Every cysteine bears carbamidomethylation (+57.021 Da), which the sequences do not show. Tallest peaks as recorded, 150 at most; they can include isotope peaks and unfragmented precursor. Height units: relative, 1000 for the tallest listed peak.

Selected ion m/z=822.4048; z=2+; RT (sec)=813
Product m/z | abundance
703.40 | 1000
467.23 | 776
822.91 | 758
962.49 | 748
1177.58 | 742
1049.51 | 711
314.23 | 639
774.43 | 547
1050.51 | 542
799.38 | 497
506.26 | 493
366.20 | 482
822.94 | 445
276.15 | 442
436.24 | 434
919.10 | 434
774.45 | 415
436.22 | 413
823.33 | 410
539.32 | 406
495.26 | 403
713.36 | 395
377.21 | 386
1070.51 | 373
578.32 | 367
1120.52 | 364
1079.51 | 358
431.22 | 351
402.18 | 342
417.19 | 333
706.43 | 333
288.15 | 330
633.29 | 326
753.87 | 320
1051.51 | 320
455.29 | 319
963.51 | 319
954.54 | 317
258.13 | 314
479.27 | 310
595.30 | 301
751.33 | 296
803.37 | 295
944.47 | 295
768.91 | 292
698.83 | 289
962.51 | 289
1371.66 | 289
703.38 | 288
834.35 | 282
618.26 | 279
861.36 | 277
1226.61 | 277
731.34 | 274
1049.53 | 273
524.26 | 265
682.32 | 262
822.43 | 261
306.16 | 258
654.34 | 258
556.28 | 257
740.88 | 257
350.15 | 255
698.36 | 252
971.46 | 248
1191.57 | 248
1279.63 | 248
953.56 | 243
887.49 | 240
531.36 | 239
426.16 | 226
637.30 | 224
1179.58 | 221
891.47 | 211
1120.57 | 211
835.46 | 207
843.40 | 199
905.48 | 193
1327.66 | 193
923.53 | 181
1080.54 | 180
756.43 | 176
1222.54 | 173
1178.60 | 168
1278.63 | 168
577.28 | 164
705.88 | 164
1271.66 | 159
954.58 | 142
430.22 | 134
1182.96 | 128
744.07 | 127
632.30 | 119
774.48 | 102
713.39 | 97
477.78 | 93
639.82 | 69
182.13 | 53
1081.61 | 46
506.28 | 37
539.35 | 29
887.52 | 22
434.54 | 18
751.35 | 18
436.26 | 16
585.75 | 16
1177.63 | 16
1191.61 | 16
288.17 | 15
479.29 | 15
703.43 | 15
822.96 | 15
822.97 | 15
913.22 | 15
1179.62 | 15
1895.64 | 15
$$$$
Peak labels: 531.36 is y5 | 703.40 is y7 +GD | 774.43 is y8 +A | 905.48 is y9 +M | 962.49 is y10 +G | 1049.53 is y11 +S | 1120.57 is y12 +A | 1177.58 is y13 +G | 1278.63 is y14 +T | 639.82 is y14^2+ | 713.36 is y15^2+ +F | 467.23 is b4 | 595.30 is b6 +GA | 682.32 is b7 +S | 756.43 is y8-H2O | 944.47 is y10-H2O | 577.28 is b6-H2O | 1178.60 is y13 M+1 | 1279.63 is y14 M+1
Candidates:
1) FAFTGASGMAGDLVATK 0.99
Modified residues: none
Elemental formula: C73H114N18O23S
Intensity explained: 22%
Bond coverage: 10 of 16
Species: Mus musculus
Precursor neutral mass: 1642.795 Da
Stretches of unproven order: F1-A2, G11-D12, L13-K17

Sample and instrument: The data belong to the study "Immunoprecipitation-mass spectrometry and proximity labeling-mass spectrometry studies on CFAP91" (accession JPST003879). organism=Mus musculus. The study asks which proteins interact with or lie close to the radial spoke 3 protein CFAP91 in mouse testis and sperm. Testis lysates from wild-type mice and from Cfap91 knockout mice rescued with a CFAP91-BioID2-3xFLAG transgene were immunoprecipitated with anti-FLAG. Sperm from the same genotypes were biotin-labelled and streptavidin pull-downs were analysed by LC-MS/MS. The sample: method: nanoLC-MS/MS, timsTOF Pro. Enzyme: trypsin.